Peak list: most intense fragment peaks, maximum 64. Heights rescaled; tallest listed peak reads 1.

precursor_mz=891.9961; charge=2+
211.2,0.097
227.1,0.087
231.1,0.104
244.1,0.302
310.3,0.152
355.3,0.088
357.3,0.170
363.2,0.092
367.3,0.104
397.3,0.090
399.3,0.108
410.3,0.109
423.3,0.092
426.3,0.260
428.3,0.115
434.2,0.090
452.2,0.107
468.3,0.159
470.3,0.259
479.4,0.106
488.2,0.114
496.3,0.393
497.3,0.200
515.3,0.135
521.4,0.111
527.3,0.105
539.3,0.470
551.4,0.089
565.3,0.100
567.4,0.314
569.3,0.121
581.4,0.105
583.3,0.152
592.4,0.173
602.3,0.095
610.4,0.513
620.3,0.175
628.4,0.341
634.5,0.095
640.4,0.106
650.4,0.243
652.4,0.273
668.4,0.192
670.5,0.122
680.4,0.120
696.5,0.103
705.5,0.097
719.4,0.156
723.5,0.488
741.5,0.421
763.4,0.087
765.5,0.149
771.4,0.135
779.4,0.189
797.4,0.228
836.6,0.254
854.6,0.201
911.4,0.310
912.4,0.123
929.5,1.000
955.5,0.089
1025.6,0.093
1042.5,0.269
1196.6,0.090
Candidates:
1. TAALASLLLPLVGEATEN (very high, 99%)
Molecular formula: C79H135N19O27
Precursor mass error: +0.1 ppm
Share of listed intensity explained: 41%
Bonds covered: 11 of 17
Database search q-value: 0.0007
Precursor neutral mass: 1781.978 Da
Stretches of unproven order: T1-A3, P10-L11, G13-E14, T16-N18
Peak labels:
y(9): 929.5
b(7)-H2O: 610.4
b(8)-H2O: 723.5
b(8): 741.5
b(7): 628.4
b(3): 244.1
y(10): 1042.5
b(9)-H2O: 836.6
b(9): 854.6
y(6): 620.3
b(4): 357.3
y(7): 719.4
b(6): 515.3
b(5): 428.3
b(5)-H2O: 410.3
y(10)-NH3: 1025.6
y(3): 363.2
y(4): 434.2

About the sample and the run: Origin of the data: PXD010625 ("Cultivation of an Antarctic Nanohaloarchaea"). Protein cleavage by trypsin. These spectra were measured on Orbitrap Fusion Lumos. Fragment masses are of low resolution, good to about 0.5 m/z.